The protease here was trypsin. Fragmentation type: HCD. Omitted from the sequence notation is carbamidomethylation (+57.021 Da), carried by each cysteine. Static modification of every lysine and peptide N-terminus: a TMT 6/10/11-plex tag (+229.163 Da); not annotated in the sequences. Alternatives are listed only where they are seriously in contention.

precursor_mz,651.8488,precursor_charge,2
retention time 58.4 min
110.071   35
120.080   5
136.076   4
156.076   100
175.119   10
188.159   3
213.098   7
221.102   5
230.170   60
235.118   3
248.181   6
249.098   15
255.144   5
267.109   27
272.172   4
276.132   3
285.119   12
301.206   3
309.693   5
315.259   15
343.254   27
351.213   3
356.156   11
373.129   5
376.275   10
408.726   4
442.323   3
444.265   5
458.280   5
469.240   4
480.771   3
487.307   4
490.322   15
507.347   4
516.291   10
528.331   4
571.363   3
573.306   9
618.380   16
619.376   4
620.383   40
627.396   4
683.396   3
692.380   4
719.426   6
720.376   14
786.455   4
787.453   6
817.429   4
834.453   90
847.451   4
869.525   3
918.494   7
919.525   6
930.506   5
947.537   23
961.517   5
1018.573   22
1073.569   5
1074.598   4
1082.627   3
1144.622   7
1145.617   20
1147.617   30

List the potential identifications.
IFQTDIAEH, very strong, 99%

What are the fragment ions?
ion	m/z
immonium H	110.071
immonium F	120.080
y1	156.076
tag ion	230.170
y2-H2O	267.109
internal FQ	276.132
y2	285.119
a1	315.259
b1	343.254
y3	356.156
y4	469.240
b2	490.322
b3	618.380
b4	719.426
b5-NH3	817.429
b5	834.453
b6-NH3	930.506
b6	947.537
b7	1018.573
b8	1147.617

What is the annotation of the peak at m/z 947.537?
m/z 947.537, ion b6, the first 6 residues (IFQTDI), charge 1+.

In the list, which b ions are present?
b1, b2, b3, b4, b5, b6, b7 and b8.